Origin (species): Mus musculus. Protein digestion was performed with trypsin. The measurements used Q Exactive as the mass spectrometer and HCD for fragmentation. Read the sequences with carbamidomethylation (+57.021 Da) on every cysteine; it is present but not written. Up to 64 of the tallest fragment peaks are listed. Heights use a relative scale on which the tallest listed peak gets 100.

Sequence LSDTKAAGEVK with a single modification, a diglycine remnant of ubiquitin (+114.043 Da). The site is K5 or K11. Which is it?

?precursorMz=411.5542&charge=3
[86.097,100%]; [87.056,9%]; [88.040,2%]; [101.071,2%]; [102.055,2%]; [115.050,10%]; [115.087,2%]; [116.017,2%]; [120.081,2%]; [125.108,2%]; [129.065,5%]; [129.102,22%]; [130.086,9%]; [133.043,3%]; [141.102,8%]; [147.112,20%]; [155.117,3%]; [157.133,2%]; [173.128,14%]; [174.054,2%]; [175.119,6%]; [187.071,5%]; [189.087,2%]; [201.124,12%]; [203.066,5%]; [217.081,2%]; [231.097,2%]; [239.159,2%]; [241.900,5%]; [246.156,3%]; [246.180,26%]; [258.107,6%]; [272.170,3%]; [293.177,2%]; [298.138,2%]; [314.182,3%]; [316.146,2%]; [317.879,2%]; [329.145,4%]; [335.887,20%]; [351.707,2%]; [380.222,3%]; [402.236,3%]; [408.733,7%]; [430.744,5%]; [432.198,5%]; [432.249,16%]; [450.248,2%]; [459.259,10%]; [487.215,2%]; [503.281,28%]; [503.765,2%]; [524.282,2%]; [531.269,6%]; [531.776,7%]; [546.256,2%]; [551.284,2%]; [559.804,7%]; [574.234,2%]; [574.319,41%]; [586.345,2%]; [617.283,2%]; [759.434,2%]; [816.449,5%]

The modified site is K5, giving LSDTK[GG]AAGEVK. What is seen for y2 at 246.180, y5 at 503.281 and y6 at 574.319 fits K5 and does not fit K11.

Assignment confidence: very high
Fragment matches:
- 86.097: imm(L/I)
- 88.040: imm(D)
- 101.071: internal AG-CO
- 102.055: imm(E)
- 129.065: internal AG
- 129.102: y1-H2O
- 130.086: y1-NH3
- 147.112: y1
- 173.128: a2
- 187.071: internal GE
- 189.087: internal DT-CO
- 201.124: b2
- 203.066: internal SD
- 217.081: internal DT
- 246.180: y2
- 258.107: internal AGE
- 298.138: b3-H2O
- 314.182: internal K[GG]A
- 316.146: b3
- 329.145: internal AAGE
- 408.733: y7 2+
- 432.249: y4
- 450.248: y8-H2O 2+
- 459.259: y8 2+
- 503.281: y5
- 551.284: y10-H2O 2+
- 574.319: y6
- 816.449: y7